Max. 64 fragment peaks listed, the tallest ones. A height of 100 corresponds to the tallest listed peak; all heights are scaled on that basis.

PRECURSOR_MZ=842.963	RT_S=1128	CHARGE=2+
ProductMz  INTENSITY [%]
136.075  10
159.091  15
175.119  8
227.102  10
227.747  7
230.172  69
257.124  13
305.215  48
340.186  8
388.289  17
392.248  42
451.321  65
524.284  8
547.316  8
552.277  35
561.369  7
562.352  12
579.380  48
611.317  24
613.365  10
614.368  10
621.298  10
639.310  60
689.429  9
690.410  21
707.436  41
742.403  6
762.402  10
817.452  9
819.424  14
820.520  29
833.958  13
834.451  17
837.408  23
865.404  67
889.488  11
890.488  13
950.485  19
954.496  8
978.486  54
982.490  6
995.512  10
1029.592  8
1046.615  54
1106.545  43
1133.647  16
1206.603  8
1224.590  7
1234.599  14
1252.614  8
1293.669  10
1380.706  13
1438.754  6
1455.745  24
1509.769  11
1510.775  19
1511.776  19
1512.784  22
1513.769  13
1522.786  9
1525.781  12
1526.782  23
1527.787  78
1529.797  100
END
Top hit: (tmtpro)-SC(cam)SPELQQK(tmtpro) - very high
Modified residues: a TMTpro tag on the N-terminus, carbamidomethylation on C2 and a TMTpro tag on K9; Formula: C59[13C]14H123N15[15N]4O23S; Calculated monoisotopic mass: 1683.9111 Da; Explained intensity: 57%; Backbone bonds with an ion: 7 of 8; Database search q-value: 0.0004; Source protein: Carbonyl reductase [NADPH] 1 (CBR1, P16152); Position in protein: 149-157; Taxon: Homo sapiens; Measured neutral mass: 1683.911 Da
Peak identities:
451.32: y1
579.38: y2
707.44: y3
820.52: y4
1046.62: y6
1133.65: y7
1293.67: y8
392.25: b1
552.28: b2
639.31: b3
865.40: b5
978.49: b6
1106.55: b7
1234.60: b8
561.37: y2-H2O
562.35: y2-NH3
689.43: y3-H2O
690.41: y3-NH3
1029.59: y6-NH3
621.30: b3-H2O
524.28: a2
611.32: a3
837.41: a5
1206.60: a8
833.96: precursor-H2O^2
834.45: precursor-NH3^2
227.10: internal PE
257.12: internal QQ
340.19: internal PEL
305.22: intact tag

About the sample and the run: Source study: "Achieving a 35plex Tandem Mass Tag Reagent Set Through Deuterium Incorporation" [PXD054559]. The sample derives from Homo sapiens. Sample details: material: cells. Enzyme: trypsin. The fragments were produced by HCD.